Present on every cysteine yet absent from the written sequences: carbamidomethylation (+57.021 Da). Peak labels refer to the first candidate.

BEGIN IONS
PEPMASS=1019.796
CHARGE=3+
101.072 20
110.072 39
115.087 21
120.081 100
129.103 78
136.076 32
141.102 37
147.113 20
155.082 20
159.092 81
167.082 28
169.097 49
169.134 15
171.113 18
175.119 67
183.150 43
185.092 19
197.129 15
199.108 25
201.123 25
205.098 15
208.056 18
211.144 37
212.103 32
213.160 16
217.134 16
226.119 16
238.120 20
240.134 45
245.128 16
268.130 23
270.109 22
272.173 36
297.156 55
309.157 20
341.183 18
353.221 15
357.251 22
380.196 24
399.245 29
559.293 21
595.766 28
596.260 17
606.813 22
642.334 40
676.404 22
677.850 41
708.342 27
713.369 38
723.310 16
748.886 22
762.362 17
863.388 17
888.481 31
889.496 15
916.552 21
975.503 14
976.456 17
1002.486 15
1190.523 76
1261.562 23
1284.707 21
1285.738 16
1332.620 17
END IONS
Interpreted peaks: 159.092 immonium W; 1190.523 y9; 175.119 y1; 240.134 int. AAP; 677.850 b14-H3PO4++; 642.334 b13-H3PO4++; 110.072 immonium H; 713.369 b15-H3PO4++; 136.076 immonium Y; 595.766 y9++; 1261.562 y10; 606.813 b12-H3PO4++; 748.886 b16-H3PO4++; 101.072 immonium Q; 309.157 b4-H3PO4; 238.120 b3-H3PO4; 341.183 int. AAPT; 863.388 y6; 762.362 b15++; 723.310 y12-H2O++; 1002.486 b10-H3PO4; 353.221 int. PLAA
Call: AS[+79.9663]PAPPHAQYPLAAAAMAAPTESHWYDR
Confidence: strong
Explained intensity: 39%
Backbone bonds with an ion: 5 of 27
Observed mass: 3056.366 Da
Order taken from the database: A1-A15, A16-A18, P20-E22, S23-D27

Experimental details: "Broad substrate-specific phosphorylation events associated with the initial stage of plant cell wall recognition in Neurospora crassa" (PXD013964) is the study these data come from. Species of origin: Neurospora crassa. Digestion was done with trypsin. Mass spectrometer: Q Exactive.